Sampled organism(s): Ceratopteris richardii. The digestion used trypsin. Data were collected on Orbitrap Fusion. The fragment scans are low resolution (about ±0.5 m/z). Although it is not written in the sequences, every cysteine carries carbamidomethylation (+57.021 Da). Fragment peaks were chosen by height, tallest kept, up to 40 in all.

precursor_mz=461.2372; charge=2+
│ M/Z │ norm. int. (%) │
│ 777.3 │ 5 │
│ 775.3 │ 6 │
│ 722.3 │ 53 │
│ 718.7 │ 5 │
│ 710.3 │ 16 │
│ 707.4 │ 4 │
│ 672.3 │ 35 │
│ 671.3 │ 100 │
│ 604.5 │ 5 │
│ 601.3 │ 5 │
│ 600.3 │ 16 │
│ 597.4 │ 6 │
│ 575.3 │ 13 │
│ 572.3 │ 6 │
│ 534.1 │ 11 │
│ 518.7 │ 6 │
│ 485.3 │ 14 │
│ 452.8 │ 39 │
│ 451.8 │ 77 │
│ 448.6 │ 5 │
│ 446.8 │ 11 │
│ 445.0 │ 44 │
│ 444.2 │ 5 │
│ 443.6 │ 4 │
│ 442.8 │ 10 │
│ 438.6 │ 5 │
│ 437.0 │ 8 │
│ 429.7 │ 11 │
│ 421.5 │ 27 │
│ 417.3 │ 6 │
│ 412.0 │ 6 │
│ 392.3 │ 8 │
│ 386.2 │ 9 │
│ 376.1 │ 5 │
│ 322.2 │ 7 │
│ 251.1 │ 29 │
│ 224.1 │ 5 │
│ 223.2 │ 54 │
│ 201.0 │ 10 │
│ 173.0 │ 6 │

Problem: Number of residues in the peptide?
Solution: It has 8 residues.

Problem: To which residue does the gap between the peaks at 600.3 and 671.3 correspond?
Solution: That is a gap of 71.0, so it matches alanine (A) (residue mass 71.0).

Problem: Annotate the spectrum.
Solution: {"485.3": "y4", "600.3": "y5", "671.3": "y6", "251.1": "b2", "322.2": "b3", "437.0": "b4", "534.1": "b5", "775.3": "b7", "223.2": "a2", "451.8": "p-18^2", "601.3": "y5+i", "672.3": "y6+i"}

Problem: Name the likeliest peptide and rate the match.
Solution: SYADPLQK (99%)

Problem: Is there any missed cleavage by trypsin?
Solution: Count: 0.

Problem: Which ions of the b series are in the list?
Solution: b2, b3, b4, b5 and b7.

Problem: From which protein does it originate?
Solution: Malic enzyme (KP509_11G055800, A0A8T2TSS9), residues 99 to 106; number of other genes with the same peptide: 1.

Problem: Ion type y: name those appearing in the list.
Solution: y4, y5 and y6.